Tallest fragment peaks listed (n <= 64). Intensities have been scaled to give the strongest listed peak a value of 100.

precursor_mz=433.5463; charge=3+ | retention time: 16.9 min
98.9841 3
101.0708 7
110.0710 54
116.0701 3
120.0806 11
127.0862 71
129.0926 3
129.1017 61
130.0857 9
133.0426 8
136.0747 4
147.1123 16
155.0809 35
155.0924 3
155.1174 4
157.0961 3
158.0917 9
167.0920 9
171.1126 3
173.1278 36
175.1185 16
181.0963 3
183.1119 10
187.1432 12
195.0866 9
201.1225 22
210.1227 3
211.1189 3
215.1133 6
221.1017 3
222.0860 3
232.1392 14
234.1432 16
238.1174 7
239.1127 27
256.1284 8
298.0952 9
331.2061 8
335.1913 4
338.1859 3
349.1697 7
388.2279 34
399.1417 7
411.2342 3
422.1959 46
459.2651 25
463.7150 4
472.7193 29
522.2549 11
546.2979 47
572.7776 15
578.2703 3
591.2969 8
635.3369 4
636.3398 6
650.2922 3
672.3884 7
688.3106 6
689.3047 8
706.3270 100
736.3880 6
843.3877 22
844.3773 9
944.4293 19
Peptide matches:
1. GPTVTHC(cam)SAGVGR | 99%
Calculated mass: 1297.6197 Da
Mass error: -2.0 ppm
Matched intensity: 81%
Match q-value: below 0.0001
Residues whose order the peaks leave open: G1-P2
Peak assignments:
98.9841 3 ?
101.0708 7 ?
110.0710 54 imm(H)
116.0701 3 ?
120.0806 11 ?
127.0862 71 a2
129.0926 3 ?
129.1017 61 int(GV-CO)
130.0857 9 ?
133.0426 8 imm(C(cam))
136.0747 4 ?
147.1123 16 ?
155.0809 35 b2
155.0924 3 ?
155.1174 4 ?
157.0961 3 int(GV)
158.0917 9 y1-NH3
167.0920 9 ?
171.1126 3 ?
173.1278 36 int(TV-CO)
175.1185 16 y1
181.0963 3 ?
183.1119 10 int(TV-H2O)
187.1432 12 ?
195.0866 9 ?
201.1225 22 int(TV)
210.1227 3 ?
211.1189 3 int(TH-CO)
215.1133 6 y2-NH3
221.1017 3 int(TH-H2O)
222.0860 3 ?
232.1392 14 y2
234.1432 16 ?
238.1174 7 b3-H2O
239.1127 27 int(TH)
256.1284 8 b3
298.0952 9 int(HC(cam))
331.2061 8 y3
335.1913 4 ?
338.1859 3 ?
349.1697 7 ?
388.2279 34 y4
399.1417 7 int(THC(cam))
411.2342 3 ?
422.1959 46 y8^2
459.2651 25 y5
463.7150 4 y9-H2O^2
472.7193 29 y9^2
522.2549 11 y10^2
546.2979 47 y6
572.7776 15 y11^2
578.2703 3 ?
591.2969 8 ?
635.3369 4 ?
636.3398 6 ?
650.2922 3 ?
672.3884 7 ?
688.3106 6 y7-H2O
689.3047 8 y7-NH3
706.3270 100 y7
736.3880 6 ?
843.3877 22 y8
844.3773 9 ?
944.4293 19 y9

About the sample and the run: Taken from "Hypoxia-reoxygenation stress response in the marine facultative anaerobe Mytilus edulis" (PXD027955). The sample material stems from Mytilus edulis. Sample conditions: material: digestive gland mitochondria; extract: phosphoprotein enrichment; treatment: normoxic control. Proteins were subjected to digestion with trypsin. MS instrument: Q Exactive.